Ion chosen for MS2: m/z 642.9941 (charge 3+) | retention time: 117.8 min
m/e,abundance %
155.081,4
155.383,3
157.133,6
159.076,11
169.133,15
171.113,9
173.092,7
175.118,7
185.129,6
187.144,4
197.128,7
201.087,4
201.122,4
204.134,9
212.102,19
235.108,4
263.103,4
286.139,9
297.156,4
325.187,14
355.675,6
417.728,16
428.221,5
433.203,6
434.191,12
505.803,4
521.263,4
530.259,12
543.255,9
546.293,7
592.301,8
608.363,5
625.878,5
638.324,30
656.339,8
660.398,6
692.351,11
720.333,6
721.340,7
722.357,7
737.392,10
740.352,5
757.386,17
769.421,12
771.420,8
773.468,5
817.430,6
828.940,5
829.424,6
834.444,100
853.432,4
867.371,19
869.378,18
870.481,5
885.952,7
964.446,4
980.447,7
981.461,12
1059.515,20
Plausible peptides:
1) LAMQEFM[Oxidation]ILPVGASTFR (confidence 95%)
Mods: oxidation on M7
Chemical formula: C87H139N21O24S2
Intensity explained: 37%
Cleavages seen: 8 of 16
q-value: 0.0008
Measured neutral mass: 1925.960 Da
Labelled peaks:
y1	175.118
y6	638.324
y7	737.392
y8	834.444
y8^2	417.728
b2	185.129
b6	720.333
b7	867.371
b8	980.447
a2	157.133
internal PVGA	325.187

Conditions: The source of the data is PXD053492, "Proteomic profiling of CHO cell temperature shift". Sample: Cricetulus griseus. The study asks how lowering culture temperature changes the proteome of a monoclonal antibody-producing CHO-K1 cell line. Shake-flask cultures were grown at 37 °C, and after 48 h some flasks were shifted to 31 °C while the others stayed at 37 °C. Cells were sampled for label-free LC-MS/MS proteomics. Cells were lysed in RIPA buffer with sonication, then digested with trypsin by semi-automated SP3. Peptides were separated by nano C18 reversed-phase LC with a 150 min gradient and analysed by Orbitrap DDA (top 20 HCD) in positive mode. The sample: strain: CHO-K1 (monoclonal antibody producing); material: cells; medium: SFM-II; treatment: 37 °C (no shift). Proteins were cut into peptides with trypsin. Instrument = Orbitrap Eclipse; fragmentation = HCD.